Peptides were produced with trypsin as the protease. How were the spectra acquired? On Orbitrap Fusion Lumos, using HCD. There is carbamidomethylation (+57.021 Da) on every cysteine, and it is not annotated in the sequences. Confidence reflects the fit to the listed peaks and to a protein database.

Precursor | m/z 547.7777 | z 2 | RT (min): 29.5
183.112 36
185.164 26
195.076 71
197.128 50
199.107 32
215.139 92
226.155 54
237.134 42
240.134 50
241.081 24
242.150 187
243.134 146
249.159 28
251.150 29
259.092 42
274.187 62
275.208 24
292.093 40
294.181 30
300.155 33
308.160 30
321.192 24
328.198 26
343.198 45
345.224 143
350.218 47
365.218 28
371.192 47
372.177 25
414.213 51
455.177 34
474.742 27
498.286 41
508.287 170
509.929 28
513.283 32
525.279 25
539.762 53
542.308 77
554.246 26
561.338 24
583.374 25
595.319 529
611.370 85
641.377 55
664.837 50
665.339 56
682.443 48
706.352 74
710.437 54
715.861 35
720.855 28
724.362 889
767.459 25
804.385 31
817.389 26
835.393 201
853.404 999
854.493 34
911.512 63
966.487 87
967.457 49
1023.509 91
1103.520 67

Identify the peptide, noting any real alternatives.
AGLEESYAVR
How sure: 99%

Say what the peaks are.
274.187 y2+, 345.224 y3+, 508.287 y4+, 595.319 y5+, 724.362 y6+, 853.404 y7+, 966.487 y8+, 1023.509 y9+, 242.150 b3+, 371.192 b4+, 328.198 y3-NH3+, 706.352 y6-H2O+, 835.393 y7-H2O+, 474.742 y8-H2O++, 343.198 a4+, 215.139 LE-CO internal, 241.081 EE-H2O internal, 243.134 LE internal, 259.092 EE internal, 300.155 GLE internal, 372.177 LEE internal